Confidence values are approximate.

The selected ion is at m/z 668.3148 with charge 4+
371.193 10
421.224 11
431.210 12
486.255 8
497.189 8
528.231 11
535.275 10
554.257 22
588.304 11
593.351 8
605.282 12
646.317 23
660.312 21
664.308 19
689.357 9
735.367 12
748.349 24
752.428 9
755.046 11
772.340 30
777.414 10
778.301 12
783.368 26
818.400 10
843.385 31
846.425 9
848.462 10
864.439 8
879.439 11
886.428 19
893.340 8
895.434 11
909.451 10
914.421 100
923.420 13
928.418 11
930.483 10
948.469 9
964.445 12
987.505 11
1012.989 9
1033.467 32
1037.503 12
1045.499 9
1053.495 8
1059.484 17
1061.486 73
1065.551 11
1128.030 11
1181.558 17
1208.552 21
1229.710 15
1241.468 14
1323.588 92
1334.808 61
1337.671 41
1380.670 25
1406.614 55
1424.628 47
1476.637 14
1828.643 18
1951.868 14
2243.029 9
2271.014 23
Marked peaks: 554.257 y5; 930.483 y8; 987.505 y9; 588.304 y11^2; 431.210 b3; 772.340 b6; 843.385 b7; 914.421 b8; 1061.486 b9; 1208.552 b10; 1323.588 b11; 1424.628 b12; 748.349 b13^2; 528.231 b14^3; 2271.014 b21; 1406.614 b12-H2O; 783.368 b14-NH3^2; 1951.868 b18-H2O; 886.428 a8; 2243.029 a21
What it could be:
  HRHPDEAAFFDTASTGKTFPGFFS | 99%
Precursor error: +0.1 ppm; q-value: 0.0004; From protein: Fibrinogen alpha chain (FGA, P02671); Taxon: Homo sapiens

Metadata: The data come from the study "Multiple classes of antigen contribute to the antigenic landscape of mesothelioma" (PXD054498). Species sampled: Homo sapiens. The spectra come from peptides that were not subjected to protease digestion. Instrument: Bruker Daltonics timsTOF series.